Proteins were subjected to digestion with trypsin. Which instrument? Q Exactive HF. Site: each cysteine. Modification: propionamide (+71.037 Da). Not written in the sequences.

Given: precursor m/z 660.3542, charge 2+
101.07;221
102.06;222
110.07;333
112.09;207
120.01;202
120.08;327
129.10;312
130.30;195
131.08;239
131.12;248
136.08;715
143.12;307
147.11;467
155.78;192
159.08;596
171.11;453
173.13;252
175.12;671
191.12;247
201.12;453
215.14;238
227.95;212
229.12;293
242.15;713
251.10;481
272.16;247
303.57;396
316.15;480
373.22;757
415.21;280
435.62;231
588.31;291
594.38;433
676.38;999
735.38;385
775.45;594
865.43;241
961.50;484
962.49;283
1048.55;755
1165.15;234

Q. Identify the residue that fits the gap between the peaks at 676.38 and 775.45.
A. A difference of 99.07 is observed; it matches valine (V), residue mass 99.07.

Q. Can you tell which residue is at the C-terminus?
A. The residue is arginine (R).

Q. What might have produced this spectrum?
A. SALSGEVGFVPTR
Chance of being right: 99%

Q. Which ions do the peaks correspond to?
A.
102.06	immonium E
112.09	immonium R-NH3
120.08	immonium F
131.08	a2
159.08	b2
175.12	y1
272.16	b3
373.22	y3
676.38	y6
775.45	y7
961.50	y9
1048.55	y10

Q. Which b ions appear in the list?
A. b2 and b3.